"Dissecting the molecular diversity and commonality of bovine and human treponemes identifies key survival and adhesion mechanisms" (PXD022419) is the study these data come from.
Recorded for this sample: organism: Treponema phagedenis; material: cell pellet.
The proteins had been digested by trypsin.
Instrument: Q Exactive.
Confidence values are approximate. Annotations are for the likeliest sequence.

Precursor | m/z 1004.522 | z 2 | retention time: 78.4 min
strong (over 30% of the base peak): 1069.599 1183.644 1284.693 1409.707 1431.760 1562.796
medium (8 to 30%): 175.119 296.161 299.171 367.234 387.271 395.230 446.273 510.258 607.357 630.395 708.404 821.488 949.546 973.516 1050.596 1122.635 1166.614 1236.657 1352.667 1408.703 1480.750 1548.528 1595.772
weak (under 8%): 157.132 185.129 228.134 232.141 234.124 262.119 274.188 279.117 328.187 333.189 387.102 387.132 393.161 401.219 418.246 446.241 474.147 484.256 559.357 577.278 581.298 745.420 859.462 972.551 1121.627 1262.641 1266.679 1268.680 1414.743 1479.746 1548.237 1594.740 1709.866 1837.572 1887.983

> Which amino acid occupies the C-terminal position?
Arginine, written R.

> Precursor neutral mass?
Neutral mass = 2 × (m/z − 1.00728) = 2007.029 Da.

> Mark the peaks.
ion	m/z
y1 +R	175.119
y2 +G	232.141
y3 +T	333.189
y4 +I	446.273
y5 +I	559.357
y6 +A	630.395
y7 +D	745.420
y8 +N	859.462
y9 +L	972.551
y10 +P	1069.599
y11 +N	1183.644
y12 +T	1284.693
y13 +F	1431.760
y15 +FM	1709.866
b2 +AL	185.129
b3 +N	299.171
b4 +F	446.241
b5 +M	577.278
y11-17	1166.614
y12-18	1266.679
y13-17	1414.743
a2	157.132
a4	418.246
int(LN)	228.134
int(NF-28)	234.124
int(NF)	262.119
int(FM)	279.117
int(NFM)	393.161

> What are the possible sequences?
{"ALNFMFTNPLNDAIITGR": "near certain"}